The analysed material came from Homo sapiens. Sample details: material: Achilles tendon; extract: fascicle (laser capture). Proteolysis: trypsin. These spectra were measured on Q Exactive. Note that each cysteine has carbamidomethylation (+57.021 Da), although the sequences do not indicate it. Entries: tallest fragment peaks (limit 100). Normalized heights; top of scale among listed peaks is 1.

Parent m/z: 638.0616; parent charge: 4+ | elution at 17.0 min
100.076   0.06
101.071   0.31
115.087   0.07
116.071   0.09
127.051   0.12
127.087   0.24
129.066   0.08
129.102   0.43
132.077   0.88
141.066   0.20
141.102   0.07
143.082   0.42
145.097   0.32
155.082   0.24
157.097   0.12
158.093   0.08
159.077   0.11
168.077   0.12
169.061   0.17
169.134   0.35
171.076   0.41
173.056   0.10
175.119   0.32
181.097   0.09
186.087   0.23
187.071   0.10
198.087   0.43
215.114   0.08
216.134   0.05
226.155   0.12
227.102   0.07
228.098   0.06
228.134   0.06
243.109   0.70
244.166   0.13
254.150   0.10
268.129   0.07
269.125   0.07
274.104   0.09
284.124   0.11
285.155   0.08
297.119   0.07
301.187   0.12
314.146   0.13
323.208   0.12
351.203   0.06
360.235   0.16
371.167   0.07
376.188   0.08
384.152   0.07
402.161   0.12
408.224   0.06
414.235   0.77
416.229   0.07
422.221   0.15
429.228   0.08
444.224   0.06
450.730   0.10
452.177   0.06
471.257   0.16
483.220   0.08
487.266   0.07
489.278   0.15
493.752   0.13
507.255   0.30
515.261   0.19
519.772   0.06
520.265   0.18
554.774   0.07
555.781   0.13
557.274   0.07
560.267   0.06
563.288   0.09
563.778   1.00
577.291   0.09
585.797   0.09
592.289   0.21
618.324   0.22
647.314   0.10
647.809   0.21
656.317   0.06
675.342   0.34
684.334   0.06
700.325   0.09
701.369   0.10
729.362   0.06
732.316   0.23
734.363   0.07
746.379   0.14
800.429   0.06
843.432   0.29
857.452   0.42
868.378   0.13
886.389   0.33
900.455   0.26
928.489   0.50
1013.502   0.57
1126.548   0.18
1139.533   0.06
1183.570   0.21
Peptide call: unidentified
Observed mass: 2548.217 Da